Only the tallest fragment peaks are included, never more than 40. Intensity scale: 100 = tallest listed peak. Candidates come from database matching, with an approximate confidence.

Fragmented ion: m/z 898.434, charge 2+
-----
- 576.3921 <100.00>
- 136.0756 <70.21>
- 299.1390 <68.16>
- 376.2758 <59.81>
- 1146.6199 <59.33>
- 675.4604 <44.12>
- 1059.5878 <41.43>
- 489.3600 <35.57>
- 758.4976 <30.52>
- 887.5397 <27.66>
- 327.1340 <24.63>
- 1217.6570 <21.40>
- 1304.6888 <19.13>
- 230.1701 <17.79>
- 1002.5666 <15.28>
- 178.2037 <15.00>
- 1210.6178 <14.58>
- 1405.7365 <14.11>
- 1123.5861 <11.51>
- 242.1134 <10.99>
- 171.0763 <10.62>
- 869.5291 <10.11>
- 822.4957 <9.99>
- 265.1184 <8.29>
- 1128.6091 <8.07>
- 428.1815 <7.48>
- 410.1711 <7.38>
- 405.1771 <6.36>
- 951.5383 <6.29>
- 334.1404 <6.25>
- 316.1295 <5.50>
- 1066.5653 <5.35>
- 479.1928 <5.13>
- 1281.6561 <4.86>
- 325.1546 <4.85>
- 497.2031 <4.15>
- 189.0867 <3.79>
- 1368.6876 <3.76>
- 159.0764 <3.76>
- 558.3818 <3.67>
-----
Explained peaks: {"imm Y": 136.0756, "SA internal": 159.0764, "TS-H2O internal": 171.0763, "TS internal": 189.0867, "cleaved tag": 230.1701, "YT internal": 265.1184, "a2": 299.1390, "b2": 327.1340, "M[+15.9949]VS internal": 334.1404, "y1": 376.2758, "b3-H2O": 410.1711, "b3": 428.1815, "y2": 489.3600, "b4-H2O": 497.2031, "y3-H2O": 558.3818, "y3": 576.3921, "y4": 675.4604, "y5-CH4SO": 758.4976, "y5": 822.4957, "y6-CH4SO": 887.5397, "y6": 951.5383, "y7-CH4SO": 1002.5666, "y8-CH4SO": 1059.5878, "y7": 1066.5653, "y8": 1123.5861, "y9-CH4SO": 1146.6199, "y9": 1210.6178, "y10-CH4SO": 1217.6570, "y10": 1281.6561, "y11-CH4SO": 1304.6888, "y11": 1368.6876, "y12-CH4SO": 1405.7365}
Possible sequences: {"YYTSASGDEM[+15.9949]VSLK[+229.1629]": "99%"}
Formula: C75[13C]4H123N16[15N]O28S | Calculated monoisotopic mass: 1794.8549 Da | Bonds covered: 12 of 13 | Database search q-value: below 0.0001 | Source protein: Heat shock protein HSP 90-alpha (Hsp90aa1, P07901) | Location: 466-479 | Measured neutral mass: 1794.853 Da | Stretches of unproven order: none

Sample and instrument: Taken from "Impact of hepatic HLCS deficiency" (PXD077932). The biological source of the sample is Mus musculus. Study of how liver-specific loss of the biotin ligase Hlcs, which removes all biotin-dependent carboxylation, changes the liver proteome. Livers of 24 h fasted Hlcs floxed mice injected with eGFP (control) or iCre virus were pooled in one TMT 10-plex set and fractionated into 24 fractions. The proteins had been digested by trypsin. Spectra were acquired by HCD fragmentation; the instrument was Orbitrap Fusion Lumos.